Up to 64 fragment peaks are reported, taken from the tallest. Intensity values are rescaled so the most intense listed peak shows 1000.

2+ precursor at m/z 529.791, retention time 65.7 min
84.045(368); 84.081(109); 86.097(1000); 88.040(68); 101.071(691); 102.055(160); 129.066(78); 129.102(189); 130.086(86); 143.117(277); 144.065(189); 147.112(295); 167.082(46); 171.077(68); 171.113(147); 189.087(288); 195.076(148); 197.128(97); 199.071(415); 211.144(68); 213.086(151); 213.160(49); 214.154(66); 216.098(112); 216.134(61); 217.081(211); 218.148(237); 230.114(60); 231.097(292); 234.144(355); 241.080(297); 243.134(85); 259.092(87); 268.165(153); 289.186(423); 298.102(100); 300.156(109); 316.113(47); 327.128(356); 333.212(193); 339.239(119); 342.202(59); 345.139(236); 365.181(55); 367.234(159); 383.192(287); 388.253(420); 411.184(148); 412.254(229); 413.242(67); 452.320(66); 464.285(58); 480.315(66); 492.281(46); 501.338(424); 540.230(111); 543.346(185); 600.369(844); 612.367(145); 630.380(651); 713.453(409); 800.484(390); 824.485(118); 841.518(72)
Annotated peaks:
* 84.045 = E-H2O immonium
* 84.081 = K-NH3 immonium
* 86.097 = L/I immonium
* 102.055 = a(1)+
* 129.102 = y(1)-H2O+
* 130.086 = y(1)-NH3+
* 147.112 = y(1)+
* 218.148 = y(2)+
* 231.097 = a(2)+
* 241.080 = b(2)-H2O+
* 259.092 = b(2)+
* 289.186 = y(3)+
* 298.102 = b(3)-H2O+
* 300.156 = internal-EGL
* 316.113 = b(3)+
* 342.202 = internal-EIV
* 388.253 = y(4)+
* 411.184 = b(4)-H2O+
* 501.338 = y(5)+
* 540.230 = b(5)-H2O+
* 612.367 = y(6)-H2O+
* 630.380 = y(6)+
* 800.484 = y(8)+
Likeliest peptide: EEGLEIVAAK 0.99
Modifications: none | Chemical formula: C46H79N11O17 | Share of listed intensity explained: 45% | Protein match: Dihydrolipoyl dehydrogenase (BATR1942_05075, A0ABM5LVS4) | Position in protein: 371-380 | Species: Bacillus atrophaeus | Order not fixed by the main ion series: none
Likely also present: DTQIGPLVSK, charge 2, m/z 529.30; its peaks: b(2)+ 217.081, y(2)+ 234.144, y(3)+ 333.212, b(3)+ 345.139, y(5)+ 543.346, y(6)+ 600.369, y(7)+ 713.453

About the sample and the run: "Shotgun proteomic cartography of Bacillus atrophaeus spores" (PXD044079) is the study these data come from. The sample is from Bacillus atrophaeus ATCC 9372. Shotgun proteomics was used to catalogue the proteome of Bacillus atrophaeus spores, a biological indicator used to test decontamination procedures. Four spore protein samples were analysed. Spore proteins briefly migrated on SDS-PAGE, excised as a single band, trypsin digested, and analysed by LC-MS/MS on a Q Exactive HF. The sample: strain: ATCC 9372; material: spores; extract: SDS-PAGE single band, trypsin digest. Cleaved with trypsin. Note that the instrument was Q Exactive HF.